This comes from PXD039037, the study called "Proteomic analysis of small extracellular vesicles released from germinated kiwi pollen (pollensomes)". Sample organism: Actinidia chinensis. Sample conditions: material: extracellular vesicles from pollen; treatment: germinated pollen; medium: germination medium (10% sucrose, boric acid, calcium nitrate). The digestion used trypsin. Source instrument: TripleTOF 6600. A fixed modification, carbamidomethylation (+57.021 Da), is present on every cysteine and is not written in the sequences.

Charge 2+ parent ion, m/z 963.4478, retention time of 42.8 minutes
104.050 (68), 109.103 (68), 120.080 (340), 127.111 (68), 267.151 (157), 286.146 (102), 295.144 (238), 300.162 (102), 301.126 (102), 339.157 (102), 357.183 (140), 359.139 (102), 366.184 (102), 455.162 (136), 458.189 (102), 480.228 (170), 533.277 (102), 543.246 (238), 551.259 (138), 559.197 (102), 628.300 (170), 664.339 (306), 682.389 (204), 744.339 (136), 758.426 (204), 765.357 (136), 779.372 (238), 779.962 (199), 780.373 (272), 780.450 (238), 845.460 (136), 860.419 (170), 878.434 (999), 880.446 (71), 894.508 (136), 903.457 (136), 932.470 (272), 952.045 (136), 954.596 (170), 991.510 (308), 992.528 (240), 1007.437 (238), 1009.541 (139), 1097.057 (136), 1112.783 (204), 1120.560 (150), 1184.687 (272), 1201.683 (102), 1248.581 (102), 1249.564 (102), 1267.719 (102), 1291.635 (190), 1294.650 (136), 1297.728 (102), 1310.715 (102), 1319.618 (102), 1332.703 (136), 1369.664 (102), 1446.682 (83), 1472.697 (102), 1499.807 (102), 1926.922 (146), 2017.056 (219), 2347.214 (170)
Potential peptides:
1. FFANQALQSIDHVMMSS | highly likely, 90%
Theoretical neutral mass: 1924.8812 Da; Explained intensity: 13%; Cleavages seen: 5 of 16; Stretches of unproven order: Q5-I10, D11-V13, M14-S17
Fragment ions: [(455.162, "y4"), (1446.682, "y13"), (295.144, "b2"), (366.184, "b3"), (480.228, "b4"), (1120.560, "b10"), (267.151, "a2"), (104.050, "imm. M"), (120.080, "imm. F")]